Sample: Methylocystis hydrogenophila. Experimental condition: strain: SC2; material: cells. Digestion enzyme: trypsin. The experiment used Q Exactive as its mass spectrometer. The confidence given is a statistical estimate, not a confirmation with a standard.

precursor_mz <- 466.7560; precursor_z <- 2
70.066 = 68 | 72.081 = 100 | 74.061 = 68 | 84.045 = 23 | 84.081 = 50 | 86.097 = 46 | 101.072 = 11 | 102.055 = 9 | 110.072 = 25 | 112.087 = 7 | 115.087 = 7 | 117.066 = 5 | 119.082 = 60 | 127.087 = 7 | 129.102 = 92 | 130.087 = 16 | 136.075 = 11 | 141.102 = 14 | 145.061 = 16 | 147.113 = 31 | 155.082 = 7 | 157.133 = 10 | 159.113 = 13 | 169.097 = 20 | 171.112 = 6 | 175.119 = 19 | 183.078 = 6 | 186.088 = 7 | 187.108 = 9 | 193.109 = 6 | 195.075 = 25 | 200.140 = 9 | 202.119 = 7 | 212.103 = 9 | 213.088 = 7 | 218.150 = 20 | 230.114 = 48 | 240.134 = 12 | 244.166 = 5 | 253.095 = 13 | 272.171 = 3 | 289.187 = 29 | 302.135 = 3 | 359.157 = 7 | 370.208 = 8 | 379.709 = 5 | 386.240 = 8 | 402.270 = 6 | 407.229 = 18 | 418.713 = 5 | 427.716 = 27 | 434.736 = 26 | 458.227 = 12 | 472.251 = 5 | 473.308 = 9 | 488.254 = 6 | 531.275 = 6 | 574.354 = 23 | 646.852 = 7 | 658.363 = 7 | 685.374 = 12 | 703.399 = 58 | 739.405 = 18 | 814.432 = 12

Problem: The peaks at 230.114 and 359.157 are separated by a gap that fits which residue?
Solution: It works out to 129.043, which fits glutamate (E) (residue mass 129.043).

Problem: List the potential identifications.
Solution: {"TQETAIAAK": 0.99}

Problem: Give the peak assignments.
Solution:
mz,ion
74.061,a1
84.045,imm(E-H2O)
84.081,imm(K-NH3)
86.097,imm(L/I)
101.072,imm(Q)
102.055,imm(E)
129.102,y1-H2O
130.087,y1-NH3
147.113,y1
200.140,y2-H2O
202.119,a2
212.103,b2-H2O
213.088,b2-NH3
218.150,y2
230.114,b2
289.187,y3
302.135,internal ETA
359.157,b3
402.270,y4
407.229,y8-H2O(2+)
473.308,y5
574.354,y6
703.399,y7
814.432,y8-NH3

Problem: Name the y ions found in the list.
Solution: y1, y2, y3, y4, y5, y6 and y7.

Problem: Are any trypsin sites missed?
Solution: No missed sites.

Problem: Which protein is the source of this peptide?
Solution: Inner membrane-spanning protein YciB (yciB, A0ABX6EH70, Methylocystis rosea), residues 2 to 10.